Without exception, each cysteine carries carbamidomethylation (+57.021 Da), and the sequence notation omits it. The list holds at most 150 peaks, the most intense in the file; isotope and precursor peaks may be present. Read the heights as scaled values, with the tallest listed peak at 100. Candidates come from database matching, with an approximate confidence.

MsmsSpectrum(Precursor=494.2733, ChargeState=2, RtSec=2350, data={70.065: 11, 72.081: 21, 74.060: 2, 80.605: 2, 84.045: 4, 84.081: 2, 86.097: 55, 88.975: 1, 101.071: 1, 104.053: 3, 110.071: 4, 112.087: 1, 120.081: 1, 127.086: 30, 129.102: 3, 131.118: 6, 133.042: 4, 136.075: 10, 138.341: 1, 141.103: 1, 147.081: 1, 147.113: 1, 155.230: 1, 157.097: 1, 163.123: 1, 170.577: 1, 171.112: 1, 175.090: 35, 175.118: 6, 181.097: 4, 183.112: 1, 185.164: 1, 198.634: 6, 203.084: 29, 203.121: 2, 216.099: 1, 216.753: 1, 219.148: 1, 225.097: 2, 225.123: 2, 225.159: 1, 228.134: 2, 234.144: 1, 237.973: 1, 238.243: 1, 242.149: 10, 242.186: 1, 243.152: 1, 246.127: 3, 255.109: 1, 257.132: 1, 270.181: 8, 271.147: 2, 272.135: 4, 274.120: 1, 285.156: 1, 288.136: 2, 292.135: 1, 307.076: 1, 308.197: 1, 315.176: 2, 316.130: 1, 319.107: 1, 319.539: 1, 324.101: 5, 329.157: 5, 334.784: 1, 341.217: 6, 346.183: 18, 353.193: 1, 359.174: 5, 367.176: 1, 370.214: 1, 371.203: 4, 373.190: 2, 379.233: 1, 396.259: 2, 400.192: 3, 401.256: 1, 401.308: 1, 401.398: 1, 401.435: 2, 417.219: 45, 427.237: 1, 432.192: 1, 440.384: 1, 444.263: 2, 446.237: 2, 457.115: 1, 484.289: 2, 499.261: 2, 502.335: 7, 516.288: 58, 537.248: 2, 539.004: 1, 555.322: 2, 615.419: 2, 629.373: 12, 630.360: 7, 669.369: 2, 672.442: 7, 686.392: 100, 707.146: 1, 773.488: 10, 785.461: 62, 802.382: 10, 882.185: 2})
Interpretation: AMVGLVAGGGR [firm, 99%]
PTMs: none | Formula: C41H74N14O12S | Calculated monoisotopic mass: 986.5331 Da | Intensity explained: 69% | Protein: Large ribosomal subunit protein uL2 (G4LY29) | Protein positions: 164-174 | Order taken from the database: A1-M2
Peaks accounted for: 686.392 y8 | 785.461 y9 | 516.288 y6 | 86.097 imm L/I | 417.219 y5 | 175.090 a2 | 203.084 b2 | 72.081 imm V | 346.183 y4 | 629.373 y7 | 270.181 internal VGL | 175.118 y1 | 341.217 internal GLVA | 329.157 y4-NH3 | 359.174 b4 | 272.135 y3-NH3 | 129.102 internal VG-CO | 104.053 imm M | 400.192 y5-NH3 | 288.136 internal MVG | 499.261 y6-NH3 | 228.134 internal VAG | 669.369 y8-NH3 | 157.097 internal VG | 112.087 imm R-NH3 | 171.112 internal GL | 285.156 internal VAGG
Further peaks fit a co-eluting peptide: LQYCISCAIHSK/3 at m/z 493.91, with 147.113 y1 | 234.144 y2 | 242.149 b2 | 371.203 y3 | 484.289 y4 | 555.322 y5 | 802.382 y7

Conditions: Sample from Schistosoma mansoni. Experimental condition: material: esophageal fragment of adult worm; time: adult, 45 days after mouse infection. Enzymatic digestion was performed using trypsin. Which instrument? Q Exactive HF.